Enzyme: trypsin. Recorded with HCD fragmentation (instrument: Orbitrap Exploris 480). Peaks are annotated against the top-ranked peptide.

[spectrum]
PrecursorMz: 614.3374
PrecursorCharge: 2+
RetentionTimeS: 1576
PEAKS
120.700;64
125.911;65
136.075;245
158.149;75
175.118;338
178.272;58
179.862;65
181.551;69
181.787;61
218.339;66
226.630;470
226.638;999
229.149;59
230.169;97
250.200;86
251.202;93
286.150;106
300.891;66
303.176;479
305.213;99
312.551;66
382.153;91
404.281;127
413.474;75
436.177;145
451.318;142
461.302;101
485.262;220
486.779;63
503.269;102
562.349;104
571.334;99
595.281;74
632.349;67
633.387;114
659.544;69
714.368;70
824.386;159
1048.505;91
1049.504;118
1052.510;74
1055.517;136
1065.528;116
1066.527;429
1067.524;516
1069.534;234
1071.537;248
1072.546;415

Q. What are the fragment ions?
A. y(1) at 175.118 | y(2) at 303.176 | y(4) at 595.281 | y(7) at 824.386 | b(1) at 404.281 | b(2) at 461.302 | b(3) at 562.349 | b(4) at 633.387 | y(2)-NH3 at 286.150 | imm. Y at 136.075 | intact tag at 305.213

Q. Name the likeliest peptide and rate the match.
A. (+304.21)-VGTAYEQR 0.90

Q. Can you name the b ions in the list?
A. b1, b2, b3 and b4.

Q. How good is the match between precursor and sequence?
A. The mass error is +1.8 ppm, as the calculated m/z is 614.3363.

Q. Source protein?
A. WD repeat-containing protein WRAP73 (Wrap73, Q9JM98), residues 449 to 456.